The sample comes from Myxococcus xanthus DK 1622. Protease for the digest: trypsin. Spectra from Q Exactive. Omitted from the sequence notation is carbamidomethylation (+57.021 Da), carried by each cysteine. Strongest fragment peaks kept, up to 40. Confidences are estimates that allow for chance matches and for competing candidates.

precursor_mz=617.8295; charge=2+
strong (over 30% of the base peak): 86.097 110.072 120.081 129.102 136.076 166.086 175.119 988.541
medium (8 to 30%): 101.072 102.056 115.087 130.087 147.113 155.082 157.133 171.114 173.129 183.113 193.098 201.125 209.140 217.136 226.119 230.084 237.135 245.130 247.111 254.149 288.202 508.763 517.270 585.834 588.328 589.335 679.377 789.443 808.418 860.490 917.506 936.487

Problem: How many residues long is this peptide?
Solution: Its length is 12 residues.

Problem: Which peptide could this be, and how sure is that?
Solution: VM[+15.9949]AGASLVSLDR
Confidence: 99%

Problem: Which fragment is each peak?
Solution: 86.10 is imm(L/I), 988.54 is y(10), 175.12 is y(1), 589.34 is y(5), 917.51 is y(9), 247.11 is b(2), 789.44 is y(7), 254.15 is b(3)-CH4SO, 183.11 is b(2)-CH4SO, 860.49 is y(8)

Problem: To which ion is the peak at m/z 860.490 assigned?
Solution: The peak at m/z 860.490 comes from y(8), that is, the last 8 residues (ASLVSLDR), charge 1+.

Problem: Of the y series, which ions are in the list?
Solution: y1, y5, y7, y8, y9 and y10.

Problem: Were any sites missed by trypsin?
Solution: There are none.